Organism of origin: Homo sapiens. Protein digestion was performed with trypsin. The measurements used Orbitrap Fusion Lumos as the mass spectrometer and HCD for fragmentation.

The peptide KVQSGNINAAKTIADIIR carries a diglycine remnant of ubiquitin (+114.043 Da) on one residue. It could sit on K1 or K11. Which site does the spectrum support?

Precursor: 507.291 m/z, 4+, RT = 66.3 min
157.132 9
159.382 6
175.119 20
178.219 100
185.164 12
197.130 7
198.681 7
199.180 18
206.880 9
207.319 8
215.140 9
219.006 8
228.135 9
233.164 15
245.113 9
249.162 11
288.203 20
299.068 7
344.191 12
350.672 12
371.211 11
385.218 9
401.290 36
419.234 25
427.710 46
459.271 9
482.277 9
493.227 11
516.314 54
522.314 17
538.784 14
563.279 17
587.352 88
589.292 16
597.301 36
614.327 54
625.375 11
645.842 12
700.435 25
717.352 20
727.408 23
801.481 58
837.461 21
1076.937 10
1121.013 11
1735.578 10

Modification at K11 explains y_8²⁺ at 522.314 and b_7 at 727.408; modification at K1 does not. It sits on K11: KVQSGNINAAK[GG]TIADIIR.

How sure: 99%
Explained peaks:
y_5 587.352
y_7 801.481
b_6 614.327
y_4 516.314
b_6-NH3 597.301
y_3 401.290
y_6 700.435
b_7 727.408
y_1 175.119
y_2 288.203
y_8²⁺ 522.314
internal-K[GG]T 344.191
internal-VQ 228.135
internal-AAK[GG] 385.218
internal-TI 215.140
internal-TI-H2O 197.130